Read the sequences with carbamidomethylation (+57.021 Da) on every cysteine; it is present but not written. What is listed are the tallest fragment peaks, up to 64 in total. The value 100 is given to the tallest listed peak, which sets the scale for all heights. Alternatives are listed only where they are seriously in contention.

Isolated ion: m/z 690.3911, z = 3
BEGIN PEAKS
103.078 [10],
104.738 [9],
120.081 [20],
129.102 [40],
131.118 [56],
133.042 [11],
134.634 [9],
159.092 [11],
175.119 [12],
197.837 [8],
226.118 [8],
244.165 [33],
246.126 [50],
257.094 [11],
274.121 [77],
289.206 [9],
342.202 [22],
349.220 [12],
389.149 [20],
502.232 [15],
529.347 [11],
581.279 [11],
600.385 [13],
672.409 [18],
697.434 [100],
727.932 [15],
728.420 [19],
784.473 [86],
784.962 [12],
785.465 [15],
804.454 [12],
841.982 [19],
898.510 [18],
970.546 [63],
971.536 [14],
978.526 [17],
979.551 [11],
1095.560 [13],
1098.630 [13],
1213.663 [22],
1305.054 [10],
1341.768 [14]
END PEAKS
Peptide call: ICLDILKDKWSPALQIR
P(correct): 99%
PTMs: only the fixed ones
Formula: C94H157N25O25S
Calculated monoisotopic mass: 2068.1503 Da
Cleavages seen: 14 of 16
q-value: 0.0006
Species: Homo sapiens
Precursor neutral mass: 2068.151 Da
Order taken from the database: L14-I16
Ions assigned:
697.434	y6+
784.473	y7+
274.121	b2+
970.546	y8+
246.126	a2+
342.202	int. LDI
1213.663	y10+
389.149	int. CLD
841.982	y14++
898.510	y15++
978.526	y16++
502.232	b4+
727.932	y12++
971.536	b8+
1341.768	y11+
600.385	y5+
1098.630	y9+
349.220	y6++
175.119	y1+
529.347	y4+
133.042	imm. C(cam)
159.092	imm. W

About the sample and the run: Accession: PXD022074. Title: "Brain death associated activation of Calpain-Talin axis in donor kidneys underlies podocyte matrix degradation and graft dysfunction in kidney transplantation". This one is from Homo sapiens. Sample details: run type: fraction series; material: kidney cortex biopsy, pooled; fraction: gel slice 22. Digested with trypsin. The mass spectrometer used for acquisition was Q Exactive HF.